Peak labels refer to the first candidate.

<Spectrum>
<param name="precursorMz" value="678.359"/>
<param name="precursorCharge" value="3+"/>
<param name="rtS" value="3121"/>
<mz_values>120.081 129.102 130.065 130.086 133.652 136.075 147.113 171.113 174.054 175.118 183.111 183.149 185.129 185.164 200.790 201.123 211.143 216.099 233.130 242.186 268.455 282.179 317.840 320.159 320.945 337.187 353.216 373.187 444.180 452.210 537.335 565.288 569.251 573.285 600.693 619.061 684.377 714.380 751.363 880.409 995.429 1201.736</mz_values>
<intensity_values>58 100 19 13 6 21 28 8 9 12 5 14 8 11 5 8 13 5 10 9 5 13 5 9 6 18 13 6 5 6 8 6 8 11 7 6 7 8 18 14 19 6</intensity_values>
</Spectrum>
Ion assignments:
| m/z | ion |
|---|---|
| 147.113 | y1 +K |
| 337.187 | y2 +W(+3.99) |
| 452.210 | y3 +D |
| 565.288 | y4 +L |
| 751.363 | y6 +GE |
| 880.409 | y7 +E |
| 995.429 | y8 +D |
| 242.186 | b2 +IK |
| 129.102 | y1-H2O |
| 130.086 | y1-NH3 |
| 320.159 | y2-NH3 |
| 282.179 | internal-PLA |
| 353.216 | internal-PLAA |
| 537.335 | internal-PLAALA |
Match: IKPLAALAM(+15.99)IDEGELDW(+3.99)K - 0.40
Observed mass: 2032.055 Da

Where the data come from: The origin of the sample is Arabidopsis thaliana. Proteolysis: trypsin. MS/MS on Orbitrap Exploris 480, fragmentation by HCD.